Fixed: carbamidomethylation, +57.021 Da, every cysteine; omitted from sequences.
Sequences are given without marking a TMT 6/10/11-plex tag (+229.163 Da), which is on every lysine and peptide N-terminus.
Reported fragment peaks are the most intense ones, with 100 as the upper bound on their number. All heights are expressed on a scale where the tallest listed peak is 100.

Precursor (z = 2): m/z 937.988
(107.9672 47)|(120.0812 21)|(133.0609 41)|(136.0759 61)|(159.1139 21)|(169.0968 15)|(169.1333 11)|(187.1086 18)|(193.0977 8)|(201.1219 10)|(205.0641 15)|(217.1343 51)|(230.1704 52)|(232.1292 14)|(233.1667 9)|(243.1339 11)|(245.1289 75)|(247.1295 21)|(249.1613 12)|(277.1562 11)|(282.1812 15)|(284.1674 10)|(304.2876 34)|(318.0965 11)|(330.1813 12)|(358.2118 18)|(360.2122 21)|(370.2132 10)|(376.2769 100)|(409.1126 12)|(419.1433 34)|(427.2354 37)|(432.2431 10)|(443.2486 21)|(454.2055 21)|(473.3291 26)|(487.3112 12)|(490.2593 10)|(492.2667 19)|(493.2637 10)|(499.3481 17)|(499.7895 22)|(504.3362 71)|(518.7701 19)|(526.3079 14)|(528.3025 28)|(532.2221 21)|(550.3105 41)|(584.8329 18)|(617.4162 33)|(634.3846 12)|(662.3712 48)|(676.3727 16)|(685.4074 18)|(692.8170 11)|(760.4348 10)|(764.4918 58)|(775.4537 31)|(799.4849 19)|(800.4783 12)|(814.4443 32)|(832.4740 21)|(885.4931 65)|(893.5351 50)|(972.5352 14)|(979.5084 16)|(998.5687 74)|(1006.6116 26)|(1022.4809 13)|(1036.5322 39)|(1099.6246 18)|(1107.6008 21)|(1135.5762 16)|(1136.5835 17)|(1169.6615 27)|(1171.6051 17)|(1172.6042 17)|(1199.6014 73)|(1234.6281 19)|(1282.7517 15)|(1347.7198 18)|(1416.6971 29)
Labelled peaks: 133.06 is y1+; 232.13 is y2+; 432.24 is y4+; 676.37 is y6+; 492.27 is b2+; 662.37 is b4+; 775.45 is b5+; 832.47 is b6+; 979.51 is b7+; 1036.53 is b8+; 1199.60 is b9+; 972.54 is b8-CH4SO+; 1171.61 is a9+; 120.08 is imm. F; 136.08 is imm. Y; 230.17 is cleaved tag; 1172.60 is a9+ 13C
Candidate: FDGILGM[Oxidation]GYPFISVN - very strong, 99%
Calculated monoisotopic mass: 1873.9487 Da; Intensity explained: 24%; Backbone bonds with an ion: 10 of 14; Species: Rattus norvegicus; Precursor neutral mass: 1873.961 Da; Order not shown by the fragments: F1-D2, G3-I4, P10-F11, I12-S13

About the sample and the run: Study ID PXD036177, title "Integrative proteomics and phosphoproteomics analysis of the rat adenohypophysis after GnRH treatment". Taxonomy: Rattus norvegicus. Recorded for this sample: material: adenohypophysis; multiplexed conditions: negative control and GnRH (gonadorelin) treated. Cleaved with trypsin. Mass spectrometer: Q Exactive HF. Fragmentation method: HCD.